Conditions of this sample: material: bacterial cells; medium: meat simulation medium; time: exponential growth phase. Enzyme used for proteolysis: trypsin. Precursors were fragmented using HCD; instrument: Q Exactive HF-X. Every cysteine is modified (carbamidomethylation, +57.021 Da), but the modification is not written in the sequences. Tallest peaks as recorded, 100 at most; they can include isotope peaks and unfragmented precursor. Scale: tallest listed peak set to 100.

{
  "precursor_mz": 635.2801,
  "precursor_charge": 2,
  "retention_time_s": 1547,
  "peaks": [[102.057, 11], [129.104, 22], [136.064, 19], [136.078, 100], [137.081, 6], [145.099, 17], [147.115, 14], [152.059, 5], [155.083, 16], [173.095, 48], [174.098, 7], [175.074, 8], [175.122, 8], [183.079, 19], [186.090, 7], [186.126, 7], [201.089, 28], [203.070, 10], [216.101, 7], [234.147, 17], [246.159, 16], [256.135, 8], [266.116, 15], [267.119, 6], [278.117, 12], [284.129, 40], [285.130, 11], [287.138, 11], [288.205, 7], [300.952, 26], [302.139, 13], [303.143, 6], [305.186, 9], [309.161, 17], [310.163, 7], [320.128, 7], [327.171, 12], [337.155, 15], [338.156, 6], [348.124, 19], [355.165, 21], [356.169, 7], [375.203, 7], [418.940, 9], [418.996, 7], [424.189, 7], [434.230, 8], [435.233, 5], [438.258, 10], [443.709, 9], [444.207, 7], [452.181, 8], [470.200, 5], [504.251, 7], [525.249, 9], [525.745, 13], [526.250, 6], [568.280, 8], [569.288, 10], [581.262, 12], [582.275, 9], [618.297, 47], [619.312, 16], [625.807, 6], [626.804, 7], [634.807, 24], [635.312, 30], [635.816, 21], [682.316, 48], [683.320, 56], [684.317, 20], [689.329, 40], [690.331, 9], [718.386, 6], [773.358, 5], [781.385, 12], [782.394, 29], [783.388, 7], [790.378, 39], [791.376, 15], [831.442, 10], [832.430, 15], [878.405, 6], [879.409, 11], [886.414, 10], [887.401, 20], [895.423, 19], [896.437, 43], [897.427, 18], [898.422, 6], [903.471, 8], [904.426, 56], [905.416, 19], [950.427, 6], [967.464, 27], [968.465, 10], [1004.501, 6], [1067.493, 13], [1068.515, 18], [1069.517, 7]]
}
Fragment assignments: 175.122: y1+ | 246.159: y2+ | 375.203: y3+ | 504.251: y4+ | 618.297: y5+ | 689.329: y6+ | 790.378: y7+ | 904.426: y8+ | 1067.493: y9+ | 203.070: b2+ | 773.358: y7-NH3+ | 886.414: y8-H2O+ | 887.401: y8-NH3+ | 443.709: y8-H2O++ | 525.249: y9-H2O++ | 525.745: y9-NH3++ | 348.124: b3-H2O+ | 175.074: a2+ | 287.138: internal-NTA | 102.057: E immonium | 136.078: Y immonium | 137.081: Y immonium M+1 | 444.207: y8-H2O++ M+1 | 526.250: y9-NH3++ M+1 | 690.331: y6+ M+1 | 791.376: y7+ M+1
Match: DSYNTANEEAR
P(correct): 0.99
Modifications: none
Calculated monoisotopic mass: 1268.5269 Da
Precursor error: +14.7 ppm
Share of listed intensity explained: 32%
Cleavages seen: 9 of 10
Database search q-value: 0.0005
Residues whose order the peaks leave open: D1-S2
Probable second peptide in the scan: EATANVTM(ox)EASK, 2+, precursor 634.31. Ions: 147.115: y1+ | 201.089: b2+ | 234.147: y2+ | 302.139: b3+ | 305.186: y3+ | 434.230: y4+ | 682.316: y6+ | 781.385: y7+